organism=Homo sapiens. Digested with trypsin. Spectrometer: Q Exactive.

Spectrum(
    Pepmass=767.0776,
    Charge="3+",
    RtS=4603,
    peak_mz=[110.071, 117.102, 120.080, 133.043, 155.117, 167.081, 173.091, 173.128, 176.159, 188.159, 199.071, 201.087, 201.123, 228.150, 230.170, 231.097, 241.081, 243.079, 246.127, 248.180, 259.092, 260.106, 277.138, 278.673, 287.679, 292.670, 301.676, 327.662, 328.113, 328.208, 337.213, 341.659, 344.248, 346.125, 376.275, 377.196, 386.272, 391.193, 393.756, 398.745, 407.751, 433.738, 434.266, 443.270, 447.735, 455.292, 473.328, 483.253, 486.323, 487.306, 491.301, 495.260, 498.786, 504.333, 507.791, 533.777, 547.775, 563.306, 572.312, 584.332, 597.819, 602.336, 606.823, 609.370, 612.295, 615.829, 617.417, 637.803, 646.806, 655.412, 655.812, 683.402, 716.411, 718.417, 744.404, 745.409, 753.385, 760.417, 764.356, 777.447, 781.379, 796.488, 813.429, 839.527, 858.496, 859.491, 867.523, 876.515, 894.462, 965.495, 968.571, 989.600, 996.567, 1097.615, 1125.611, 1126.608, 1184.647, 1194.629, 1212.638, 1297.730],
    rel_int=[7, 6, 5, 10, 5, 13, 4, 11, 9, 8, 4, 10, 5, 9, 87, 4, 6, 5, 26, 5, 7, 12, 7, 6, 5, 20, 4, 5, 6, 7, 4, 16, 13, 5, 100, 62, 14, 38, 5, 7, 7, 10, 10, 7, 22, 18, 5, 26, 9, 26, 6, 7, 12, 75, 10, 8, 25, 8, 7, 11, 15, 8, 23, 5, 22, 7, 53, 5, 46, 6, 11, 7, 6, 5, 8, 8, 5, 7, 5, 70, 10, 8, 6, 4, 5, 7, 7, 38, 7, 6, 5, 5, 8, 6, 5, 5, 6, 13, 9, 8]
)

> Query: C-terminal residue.
Lysine (K)

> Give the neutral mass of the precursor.
Taking the proton mass 1.00728 off the m/z and then multiplying by 3 gives 2298.211 Da.

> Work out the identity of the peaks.
133.043 is Imm-C(cam) | 173.091 is internal AE-CO | 173.128 is internal SI-CO | 201.087 is internal AE | 201.123 is internal SI | 228.150 is b2-H3PO4^2 | 230.170 is whole tag | 231.097 is internal EE-CO | 241.081 is internal EE-H2O | 259.092 is internal EE | 260.106 is internal VC[Carbamidomethyl] | 277.138 is b2^2 | 292.670 is b3-H3PO4^2 | 328.113 is internal EES-H2O | 341.659 is b3^2 | 346.125 is internal EES | 376.275 is y1 | 386.272 is b1 | 391.193 is b4^2 | 398.745 is b5-H3PO4^2 | 434.266 is b6-H3PO4^2 | 447.735 is b5^2 | 455.292 is b2-H3PO4 | 483.253 is b6^2 | 486.323 is y2-H2O | 487.306 is y2-NH3 | 498.786 is b7-H3PO4^2 | 504.333 is y2 | 547.775 is b7^2 | 563.306 is b8-H3PO4^2 | 584.332 is b3-H3PO4 | 606.823 is b9-H3PO4^2 | 612.295 is b8^2 | 617.417 is y3 | 646.806 is b9-H2O^2 | 655.812 is b9^2 | 683.402 is b4-H3PO4 | 753.385 is a4 | 760.417 is y4-NH3 | 764.356 is b4-NH3 | 777.447 is y4 | 781.379 is b4 | 796.488 is b5-H3PO4 | 859.491 is y5-NH3 | 867.523 is b6-H3PO4 | 876.515 is y5 | 894.462 is b5 | 965.495 is b6 | 989.600 is y6 | 996.567 is b7-H3PO4 | 1125.611 is b8-H3PO4 | 1126.608 is b8-H3PO4 M+1 | 1212.638 is b9-H3PO4

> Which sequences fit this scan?
1) [TMT6plex]-RS[Phospho]EVLAEESIVC[Carbamidomethyl]LQK[TMT6plex]	0.99